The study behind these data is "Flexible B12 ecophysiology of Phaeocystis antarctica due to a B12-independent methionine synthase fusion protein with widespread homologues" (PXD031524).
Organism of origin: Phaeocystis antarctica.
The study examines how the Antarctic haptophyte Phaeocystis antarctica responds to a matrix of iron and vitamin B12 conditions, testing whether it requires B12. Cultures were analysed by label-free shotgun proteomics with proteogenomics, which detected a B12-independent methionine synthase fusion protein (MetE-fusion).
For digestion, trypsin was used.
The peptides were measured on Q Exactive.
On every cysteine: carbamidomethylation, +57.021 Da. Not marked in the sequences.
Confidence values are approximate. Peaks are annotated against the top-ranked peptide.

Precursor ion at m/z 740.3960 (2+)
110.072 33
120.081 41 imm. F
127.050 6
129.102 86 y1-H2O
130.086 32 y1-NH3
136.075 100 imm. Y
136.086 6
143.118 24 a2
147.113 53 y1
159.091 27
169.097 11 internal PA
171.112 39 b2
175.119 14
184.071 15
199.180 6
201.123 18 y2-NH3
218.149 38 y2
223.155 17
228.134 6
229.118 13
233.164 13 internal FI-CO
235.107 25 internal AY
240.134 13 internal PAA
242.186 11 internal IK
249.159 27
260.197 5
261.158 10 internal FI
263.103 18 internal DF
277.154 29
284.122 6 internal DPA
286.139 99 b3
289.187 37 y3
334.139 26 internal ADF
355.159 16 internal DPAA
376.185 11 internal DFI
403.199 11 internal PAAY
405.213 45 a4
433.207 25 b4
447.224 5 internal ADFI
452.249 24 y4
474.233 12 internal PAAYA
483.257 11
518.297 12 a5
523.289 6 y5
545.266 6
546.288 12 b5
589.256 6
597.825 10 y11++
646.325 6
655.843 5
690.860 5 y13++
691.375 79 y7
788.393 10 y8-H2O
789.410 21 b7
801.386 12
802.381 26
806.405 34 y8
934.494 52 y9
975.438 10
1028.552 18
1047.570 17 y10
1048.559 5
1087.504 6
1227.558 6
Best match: VADFIKDPAAYAAK
Probability: 0.99
Alternative assignments: n/a
Calculated mass: 1478.7769 Da; Precursor error: +0.3 ppm; Intensity explained: 77%; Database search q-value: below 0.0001; From protein: 60S acidic ribosomal protein P0 (PANT1444_LOCUS3952, A0A7S0E6J0); Organism: Phaeocystis antarctica; Neutral mass: 1478.777 Da; Residues whose order the peaks leave open: P8-A9